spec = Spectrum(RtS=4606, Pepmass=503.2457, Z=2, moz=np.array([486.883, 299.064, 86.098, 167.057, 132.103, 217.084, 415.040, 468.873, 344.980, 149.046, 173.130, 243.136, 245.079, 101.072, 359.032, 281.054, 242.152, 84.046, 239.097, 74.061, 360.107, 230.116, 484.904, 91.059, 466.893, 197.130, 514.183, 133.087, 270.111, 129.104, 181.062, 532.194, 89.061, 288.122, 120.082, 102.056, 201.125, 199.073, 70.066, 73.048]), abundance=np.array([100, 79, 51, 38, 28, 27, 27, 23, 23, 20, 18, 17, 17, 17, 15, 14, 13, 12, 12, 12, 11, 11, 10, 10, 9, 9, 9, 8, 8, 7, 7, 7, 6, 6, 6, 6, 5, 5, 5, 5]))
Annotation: imm. T at 74.061; imm. E-H2O at 84.046; imm. L/I at 86.098; imm. Q at 101.072; imm. E at 102.056; y1 at 132.103; a2 at 217.084; y2-H2O at 242.152; y2-NH3 at 243.136; b2 at 245.079; internal DAT-H2O at 270.111; internal DAT at 288.122; b3 at 360.107; b5-H2O at 514.183; b5 at 532.194
Top candidate: DEDATLTQL - 0.99
Chemical formula: C41H68N10O19
Bonds covered: 4 of 8
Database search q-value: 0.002
Protein: Coatomer subunit epsilon (COPE, O14579)
Taxon: Homo sapiens
Precursor neutral mass: 1004.477 Da

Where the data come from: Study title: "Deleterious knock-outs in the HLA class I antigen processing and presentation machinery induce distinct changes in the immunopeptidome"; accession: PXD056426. The sample under study is from Homo sapiens. Experimental condition: strain: HAP1; material: cultured cells; extract: HLA class I immunopeptides (W6/32 immunoprecipitation). Enzyme: none (no digestion step). The spectra come from Q Exactive HF, and fragmentation was by HCD.